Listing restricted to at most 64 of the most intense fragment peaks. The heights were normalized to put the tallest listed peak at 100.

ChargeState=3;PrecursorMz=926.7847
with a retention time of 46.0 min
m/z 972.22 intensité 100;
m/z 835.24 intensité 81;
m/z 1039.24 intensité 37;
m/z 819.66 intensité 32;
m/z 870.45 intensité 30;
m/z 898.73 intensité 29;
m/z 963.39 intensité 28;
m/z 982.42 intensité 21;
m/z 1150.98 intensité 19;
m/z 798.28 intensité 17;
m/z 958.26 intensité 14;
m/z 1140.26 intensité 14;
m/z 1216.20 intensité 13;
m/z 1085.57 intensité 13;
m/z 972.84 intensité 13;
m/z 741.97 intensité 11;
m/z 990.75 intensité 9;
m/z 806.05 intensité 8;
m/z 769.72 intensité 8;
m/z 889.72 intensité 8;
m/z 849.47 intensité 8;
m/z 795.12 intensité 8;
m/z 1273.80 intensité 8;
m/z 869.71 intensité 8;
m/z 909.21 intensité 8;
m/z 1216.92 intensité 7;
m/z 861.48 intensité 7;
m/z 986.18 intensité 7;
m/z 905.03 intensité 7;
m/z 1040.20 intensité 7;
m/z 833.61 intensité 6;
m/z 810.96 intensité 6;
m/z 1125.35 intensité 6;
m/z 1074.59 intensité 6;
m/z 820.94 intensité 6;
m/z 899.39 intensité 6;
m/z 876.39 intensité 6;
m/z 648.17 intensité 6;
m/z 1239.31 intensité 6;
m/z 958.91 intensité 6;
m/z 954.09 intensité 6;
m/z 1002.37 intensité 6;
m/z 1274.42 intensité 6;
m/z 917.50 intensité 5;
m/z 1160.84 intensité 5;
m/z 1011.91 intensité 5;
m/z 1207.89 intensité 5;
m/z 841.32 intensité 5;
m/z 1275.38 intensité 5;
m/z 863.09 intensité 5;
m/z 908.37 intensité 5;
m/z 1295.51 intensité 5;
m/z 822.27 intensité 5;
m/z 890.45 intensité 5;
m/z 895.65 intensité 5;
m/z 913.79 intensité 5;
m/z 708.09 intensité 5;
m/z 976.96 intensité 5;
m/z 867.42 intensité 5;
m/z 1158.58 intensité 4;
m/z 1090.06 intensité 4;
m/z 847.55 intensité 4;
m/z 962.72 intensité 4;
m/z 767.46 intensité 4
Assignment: KALEEAGVPTISVEDVTGFPEMMDGR
Chance of being right: 99%
Modified residues: none | Molecular formula: C119H192N30O42S2 | Precursor mass error: +2.5 ppm | Backbone bonds with an ion: 9 of 25 | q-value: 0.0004 | Protein: Bifunctional purine biosynthesis protein PurH (purH, A0A2T5III6) | Residues: 36-61 | Organism: Trichococcus patagoniensis | Measured neutral mass: 2777.332 Da | Residues whose order the peaks leave open: K1-V8, P9-V13, E14-D15, P20-E21, M23-R26
Peak labels: 972.22 b19++, 835.24 y7, 1039.24 y9, 819.66 b16++, 870.45 b17++, 898.73 b18++, 963.39 b19-H2O++, 982.42 y8, 1150.98 b22++, 798.28 b8, 1140.26 y10, 1085.57 b21++, 741.97 y13++, 990.75 y18++, 1040.20 y9 isotope, 1239.31 y11, 1295.51 b13

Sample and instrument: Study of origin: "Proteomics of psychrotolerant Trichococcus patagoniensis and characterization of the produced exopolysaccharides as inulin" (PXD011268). The sample was obtained from Trichococcus patagoniensis. Sample details: strain: DSM 18806T; material: cells; treatment: growth at 30 °C; extract: French press lysate, in-gel tryptic digest; fraction: gel slice b. Peptides were generated by digestion with trypsin. Instrument = LTQ Orbitrap; fragmentation = CID. Fragment m/z values are accurate only to about 0.5.